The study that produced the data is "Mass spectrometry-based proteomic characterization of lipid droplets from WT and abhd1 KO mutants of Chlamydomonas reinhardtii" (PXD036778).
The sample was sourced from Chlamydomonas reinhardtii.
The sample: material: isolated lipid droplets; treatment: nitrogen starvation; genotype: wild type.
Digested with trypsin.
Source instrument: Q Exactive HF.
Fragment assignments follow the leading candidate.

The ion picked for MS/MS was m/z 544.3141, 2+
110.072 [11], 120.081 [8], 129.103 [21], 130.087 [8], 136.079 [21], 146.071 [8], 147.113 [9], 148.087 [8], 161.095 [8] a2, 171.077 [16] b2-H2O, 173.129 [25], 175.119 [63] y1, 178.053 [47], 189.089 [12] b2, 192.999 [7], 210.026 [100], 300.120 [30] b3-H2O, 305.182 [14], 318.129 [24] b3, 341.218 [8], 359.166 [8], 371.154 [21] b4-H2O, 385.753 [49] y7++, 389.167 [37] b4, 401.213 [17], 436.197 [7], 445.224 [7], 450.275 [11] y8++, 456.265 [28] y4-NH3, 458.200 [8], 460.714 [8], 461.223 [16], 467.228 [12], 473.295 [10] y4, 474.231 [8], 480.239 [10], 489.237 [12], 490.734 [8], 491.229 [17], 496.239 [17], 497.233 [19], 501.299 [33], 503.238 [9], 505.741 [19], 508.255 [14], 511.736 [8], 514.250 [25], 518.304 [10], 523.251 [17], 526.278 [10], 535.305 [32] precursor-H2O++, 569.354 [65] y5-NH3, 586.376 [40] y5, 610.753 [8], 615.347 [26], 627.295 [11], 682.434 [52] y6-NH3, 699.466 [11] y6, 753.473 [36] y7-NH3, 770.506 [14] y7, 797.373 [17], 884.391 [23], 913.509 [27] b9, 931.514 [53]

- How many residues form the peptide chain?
  10 residues in total.

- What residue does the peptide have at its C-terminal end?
  Residue: arginine (R).

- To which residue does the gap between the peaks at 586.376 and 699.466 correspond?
  The residue matching the gap of 113.090 is leucine or isoleucine (L/I), residue mass 113.084.

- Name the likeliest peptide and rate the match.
  STEALLAARR (firm, 99%)

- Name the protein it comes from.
  SAM domain-containing protein (CHLRE_10g419950v5, A0A2K3D937), residues 519 to 528.